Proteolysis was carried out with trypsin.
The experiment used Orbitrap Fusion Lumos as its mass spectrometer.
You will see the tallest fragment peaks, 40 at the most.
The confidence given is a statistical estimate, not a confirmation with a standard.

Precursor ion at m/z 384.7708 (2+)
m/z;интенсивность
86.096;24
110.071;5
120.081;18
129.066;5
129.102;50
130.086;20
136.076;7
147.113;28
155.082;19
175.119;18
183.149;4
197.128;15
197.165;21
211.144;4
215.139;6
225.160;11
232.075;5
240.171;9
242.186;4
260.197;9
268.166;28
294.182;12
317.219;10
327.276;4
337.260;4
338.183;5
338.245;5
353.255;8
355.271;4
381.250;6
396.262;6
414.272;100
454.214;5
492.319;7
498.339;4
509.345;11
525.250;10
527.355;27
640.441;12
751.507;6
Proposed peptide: IKIGPLK (80%) or IKIPGLK (10%)
The order of two neighbouring residues is in doubt.
Observed mass: 767.527 Da
Peaks accounted for, assuming the first: immonium L/I = 86.096, y1-H2O = 129.102, y1-NH3 = 130.086, y1 = 147.113, internal-GP = 155.082, internal-PL-CO = 183.149, internal-PL = 211.144, b2-NH3 = 225.160, b2 = 242.186, y2 = 260.197, internal-IGP = 268.166, a3 = 327.276, b3-H2O = 337.260, b3-NH3 = 338.245, b3 = 355.271, internal-IGPL = 381.250, y4-H2O = 396.262, y4 = 414.272, b5-NH3 = 492.319, b5 = 509.345, y5 = 527.355